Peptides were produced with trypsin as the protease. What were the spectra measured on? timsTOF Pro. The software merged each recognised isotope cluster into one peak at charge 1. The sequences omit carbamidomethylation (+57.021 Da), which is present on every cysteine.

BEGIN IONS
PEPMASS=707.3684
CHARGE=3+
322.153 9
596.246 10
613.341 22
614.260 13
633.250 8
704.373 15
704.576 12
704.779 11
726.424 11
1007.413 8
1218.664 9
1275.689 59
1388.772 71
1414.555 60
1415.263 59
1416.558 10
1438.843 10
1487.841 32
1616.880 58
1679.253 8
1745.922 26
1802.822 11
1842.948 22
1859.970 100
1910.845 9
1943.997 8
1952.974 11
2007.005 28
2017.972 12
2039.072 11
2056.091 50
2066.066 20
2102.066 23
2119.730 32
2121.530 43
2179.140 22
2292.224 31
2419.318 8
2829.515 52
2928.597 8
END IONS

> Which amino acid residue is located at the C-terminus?
That is arginine (R).

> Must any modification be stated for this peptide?
Yes. What should be reported: oxidation on M2.

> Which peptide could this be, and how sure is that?
  LM[Oxidation]NEEVLGNQIHLHVTTR	99%

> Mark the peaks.
613.341 (y5), 633.250 (b5), 726.424 (y6), 1218.664 (y10), 1275.689 (y11), 1388.772 (y12), 1487.841 (y13), 1616.880 (y14), 1745.922 (y15), 1842.948 (y16-NH3), 1859.970 (y16), 2007.005 (y17)

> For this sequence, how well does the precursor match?
Error in ppm: -0.5 (calculated m/z 707.3688).